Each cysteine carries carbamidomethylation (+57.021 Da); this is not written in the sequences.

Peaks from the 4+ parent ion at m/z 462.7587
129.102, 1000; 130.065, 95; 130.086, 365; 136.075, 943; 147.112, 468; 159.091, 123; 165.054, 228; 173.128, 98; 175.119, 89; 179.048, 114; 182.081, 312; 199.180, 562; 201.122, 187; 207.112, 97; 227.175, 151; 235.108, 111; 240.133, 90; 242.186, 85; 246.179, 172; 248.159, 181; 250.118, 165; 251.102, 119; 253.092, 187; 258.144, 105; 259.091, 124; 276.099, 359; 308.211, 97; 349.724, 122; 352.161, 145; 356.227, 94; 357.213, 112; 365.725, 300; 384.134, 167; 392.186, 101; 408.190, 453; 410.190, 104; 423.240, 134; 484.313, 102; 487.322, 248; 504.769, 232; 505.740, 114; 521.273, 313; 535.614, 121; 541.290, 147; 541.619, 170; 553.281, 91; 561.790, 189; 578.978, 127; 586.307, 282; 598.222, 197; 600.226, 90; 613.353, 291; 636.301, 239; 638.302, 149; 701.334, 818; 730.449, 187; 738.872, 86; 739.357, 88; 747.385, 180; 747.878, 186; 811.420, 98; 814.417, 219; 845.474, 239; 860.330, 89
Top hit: LLKEEINYDDKLQVK
Estimated confidence: 99%
Lower-ranked matches: none in contention
Share of listed intensity explained: 53%; Organism: Homo sapiens; Precursor neutral mass: 1847.006 Da; Order taken from the database: L12-Q13
Peak labels:
mz,ion
147.112,y1
246.179,y2
487.322,y4
308.211,y5^2+
730.449,y6
365.725,y6^2+
845.474,y7
423.240,y7^2+
504.769,y8^2+
561.790,y9^2+
747.385,y12^2+
811.420,y13^2+
541.290,y13^3+
578.978,y14^3+
227.175,b2
484.313,b4
613.353,b5
129.102,y1-18
130.086,y1-17
356.227,y3-18
357.213,y3-17
553.281,y9-17^2+
738.872,y12-17^2+
199.180,a2
240.133,int(KE-18)
242.186,int(LK)
258.144,int(KE)
259.091,int(EE)
136.075,immonium Y
541.619,y13^3+ isotope

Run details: The sample material stems from Homo sapiens. Sample details: strain: K562; treatment: none (nuclear proteome); extract: nuclear extract, FASP digest; method: label-free, SAX fractionation; fraction: SAX pH 6. Proteins were digested with trypsin. The technique used to fragment the peptides was HCD.